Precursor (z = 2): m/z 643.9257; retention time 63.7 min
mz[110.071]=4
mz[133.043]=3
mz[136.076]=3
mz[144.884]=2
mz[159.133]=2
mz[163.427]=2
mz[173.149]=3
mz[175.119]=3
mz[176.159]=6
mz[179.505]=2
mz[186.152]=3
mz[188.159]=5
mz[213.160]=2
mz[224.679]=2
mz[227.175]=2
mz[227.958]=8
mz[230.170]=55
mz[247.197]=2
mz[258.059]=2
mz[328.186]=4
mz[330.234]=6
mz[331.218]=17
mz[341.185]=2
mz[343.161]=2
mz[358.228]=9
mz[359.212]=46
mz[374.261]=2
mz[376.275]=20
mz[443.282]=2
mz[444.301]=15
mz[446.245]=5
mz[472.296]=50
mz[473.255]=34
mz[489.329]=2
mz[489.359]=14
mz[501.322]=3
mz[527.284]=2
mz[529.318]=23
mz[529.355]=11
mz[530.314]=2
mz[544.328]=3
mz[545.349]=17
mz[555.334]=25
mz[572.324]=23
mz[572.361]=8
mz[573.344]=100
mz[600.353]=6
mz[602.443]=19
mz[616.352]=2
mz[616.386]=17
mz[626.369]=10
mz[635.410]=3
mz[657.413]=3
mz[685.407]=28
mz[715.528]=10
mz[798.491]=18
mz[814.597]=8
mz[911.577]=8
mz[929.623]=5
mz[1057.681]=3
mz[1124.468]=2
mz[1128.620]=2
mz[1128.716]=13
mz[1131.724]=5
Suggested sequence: [TMT6plex]-QDVILIK[TMT6plex], probability 50% / [TMT6plex]-QDVILLK[TMT6plex], probability 50%
These differ only by I and L, which have the same mass.
Precursor neutral mass: 1285.837 Da
Fragment annotation, taking the likeliest candidate:
mz,ion
230.17,intact tag
328.19,DVI internal
330.23,a1
358.23,b1
376.28,y1
473.26,b2
489.36,y2
544.33,a3
572.32,b3
602.44,y3
635.41,precursor-NH3^2
657.41,a4
685.41,b4
715.53,y4
798.49,b5
814.60,y5
911.58,b6
929.62,y6

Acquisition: Sample source (organism): Drosophila melanogaster. Recorded for this sample: material: embryos; time: 18-24 h after egg laying; extract: anti-HA immunoprecipitation; mixed conditions: BRWD3-HA IP and Oregon-R control IP, 3 replicates each. Cleavage enzyme: trypsin. MS instrument: Orbitrap Fusion | fragmentation: HCD.